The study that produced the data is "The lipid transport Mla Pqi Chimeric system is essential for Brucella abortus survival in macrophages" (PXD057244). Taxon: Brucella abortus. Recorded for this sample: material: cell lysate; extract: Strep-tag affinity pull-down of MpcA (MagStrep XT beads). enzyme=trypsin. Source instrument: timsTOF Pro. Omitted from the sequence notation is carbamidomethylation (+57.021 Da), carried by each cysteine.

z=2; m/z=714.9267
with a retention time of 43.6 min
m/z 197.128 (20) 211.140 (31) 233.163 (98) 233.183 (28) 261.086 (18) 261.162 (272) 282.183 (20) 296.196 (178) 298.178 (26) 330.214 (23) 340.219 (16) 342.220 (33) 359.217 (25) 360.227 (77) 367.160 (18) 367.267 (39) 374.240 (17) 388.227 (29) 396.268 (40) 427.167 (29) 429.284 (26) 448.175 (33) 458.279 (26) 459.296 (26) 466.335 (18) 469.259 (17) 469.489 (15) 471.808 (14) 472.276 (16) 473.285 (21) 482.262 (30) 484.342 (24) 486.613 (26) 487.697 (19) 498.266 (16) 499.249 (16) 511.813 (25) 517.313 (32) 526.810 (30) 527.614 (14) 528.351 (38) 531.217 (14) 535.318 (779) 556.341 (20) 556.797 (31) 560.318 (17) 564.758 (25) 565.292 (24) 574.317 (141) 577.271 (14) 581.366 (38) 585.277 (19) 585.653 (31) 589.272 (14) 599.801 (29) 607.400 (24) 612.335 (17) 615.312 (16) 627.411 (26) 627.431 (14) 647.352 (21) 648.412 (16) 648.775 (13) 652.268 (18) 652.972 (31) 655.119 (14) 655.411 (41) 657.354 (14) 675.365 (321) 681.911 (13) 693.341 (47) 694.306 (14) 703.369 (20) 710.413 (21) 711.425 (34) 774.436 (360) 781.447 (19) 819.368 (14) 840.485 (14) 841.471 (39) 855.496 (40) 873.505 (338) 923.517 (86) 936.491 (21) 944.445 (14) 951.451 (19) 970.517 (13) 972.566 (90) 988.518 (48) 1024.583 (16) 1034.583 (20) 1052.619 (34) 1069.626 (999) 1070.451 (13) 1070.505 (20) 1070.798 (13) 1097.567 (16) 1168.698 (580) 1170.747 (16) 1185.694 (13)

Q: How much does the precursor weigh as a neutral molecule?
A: 1427.839 Da. Working: subtract the proton mass 1.00728 from the m/z, then multiply by 2.

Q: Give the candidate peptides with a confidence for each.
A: LFVPVVVTAENLK (0.99)

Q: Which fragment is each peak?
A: 197.128 -> internal-VP | 233.163 -> a2 | 261.162 -> b2 | 296.196 -> internal-VPV | 342.220 -> b3-H2O | 360.227 -> b3 | 374.240 -> y3 | 526.810 -> y10-NH3++ | 528.351 -> a5 | 535.318 -> y10++ | 556.341 -> b5 | 574.317 -> y5 | 655.411 -> b6 | 657.354 -> y6-H2O | 675.365 -> y6 | 774.436 -> y7 | 855.496 -> y8-H2O | 873.505 -> y8 | 972.566 -> y9 | 1052.619 -> y10-NH3 | 1069.626 -> y10 | 1168.698 -> y11

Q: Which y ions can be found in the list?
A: y3, y5, y6, y7, y8, y9, y10 and y11.

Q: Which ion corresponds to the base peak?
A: The identity of the m/z 1069.626 peak is y10: the last 10 residues (PVVVTAENLK), charge 1+.

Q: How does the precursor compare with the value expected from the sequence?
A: The theoretical value, m/z 714.9267, yields a relative error of 0.0 ppm.